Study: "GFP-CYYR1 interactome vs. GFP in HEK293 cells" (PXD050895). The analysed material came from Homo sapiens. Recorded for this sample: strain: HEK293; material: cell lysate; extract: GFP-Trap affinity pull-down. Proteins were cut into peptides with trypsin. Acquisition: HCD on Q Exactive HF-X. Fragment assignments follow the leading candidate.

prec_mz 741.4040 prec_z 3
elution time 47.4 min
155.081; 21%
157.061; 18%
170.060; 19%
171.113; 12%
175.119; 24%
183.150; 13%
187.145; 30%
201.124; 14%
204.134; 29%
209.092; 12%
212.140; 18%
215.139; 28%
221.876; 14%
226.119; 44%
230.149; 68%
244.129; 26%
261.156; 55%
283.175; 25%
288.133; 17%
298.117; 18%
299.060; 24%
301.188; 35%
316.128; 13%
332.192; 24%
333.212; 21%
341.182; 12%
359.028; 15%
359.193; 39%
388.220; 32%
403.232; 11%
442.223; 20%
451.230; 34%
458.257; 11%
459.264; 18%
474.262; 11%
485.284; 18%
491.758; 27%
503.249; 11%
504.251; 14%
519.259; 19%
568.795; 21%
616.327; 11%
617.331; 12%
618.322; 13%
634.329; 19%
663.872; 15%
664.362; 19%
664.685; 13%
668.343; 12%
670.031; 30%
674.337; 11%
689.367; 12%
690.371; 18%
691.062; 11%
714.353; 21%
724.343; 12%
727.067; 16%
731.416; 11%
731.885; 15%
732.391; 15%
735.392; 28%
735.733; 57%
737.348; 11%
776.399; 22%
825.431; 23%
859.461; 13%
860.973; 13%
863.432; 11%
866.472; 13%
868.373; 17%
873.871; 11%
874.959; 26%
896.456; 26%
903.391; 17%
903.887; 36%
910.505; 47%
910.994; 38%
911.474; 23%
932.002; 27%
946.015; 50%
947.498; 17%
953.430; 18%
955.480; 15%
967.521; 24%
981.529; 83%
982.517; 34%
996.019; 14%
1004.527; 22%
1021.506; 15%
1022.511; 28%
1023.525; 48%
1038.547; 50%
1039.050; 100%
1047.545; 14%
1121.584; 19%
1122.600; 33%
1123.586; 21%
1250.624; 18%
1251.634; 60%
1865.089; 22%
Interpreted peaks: y2+ +NK = 261.156 | y3+ +A = 332.192 | y4+ +A = 403.232 | y5+ +A = 474.262 | y13++ = 663.872 | y19++ = 1004.527 | y19+++ = 670.031 | b2+ +LT = 215.139 | b8+ = 896.456 | b15++ = 825.431 | b16++ +V = 874.959 | b17++ +A = 910.505 | b18++ +A = 946.015 | b19++ +A = 981.529 | b20++ +N = 1038.547 | y2-NH3+ = 244.129 | y18-NH3++ = 947.498 | y19-NH3++ = 996.019 | b16-NH3++ = 866.472 | a2+ = 187.145 | precursor-H2O+++ = 735.392 | precursor-NH3+++ = 735.733 | b20++ iso1 = 1039.050
Putative peptide: LTPQGQRDLDRIAGQVAAANK
Assignment confidence: 0.90
Other possibilities: n/a
Modifications: none; Calculated monoisotopic mass: 2221.1927 Da; Backbone bonds with an ion: 8 of 20; Source protein: Small ribosomal subunit protein eS19 (RPS19, P39019); Protein positions: 123-143; Organism: Homo sapiens; Precursor neutral mass: 2221.190 Da; Residues the ladder does not order: L1-T2, P3-D8, L9-Q15
Probable co-eluting peptide: TKEVYELLDSPGK (2+, m/z 739.89): y2+ = 204.134 | b2+ = 230.149 | y3+ = 301.188 | b3+ = 359.193 | y4+ = 388.220 | b4+ = 458.257 | y5+ = 503.249 | y6+ = 616.327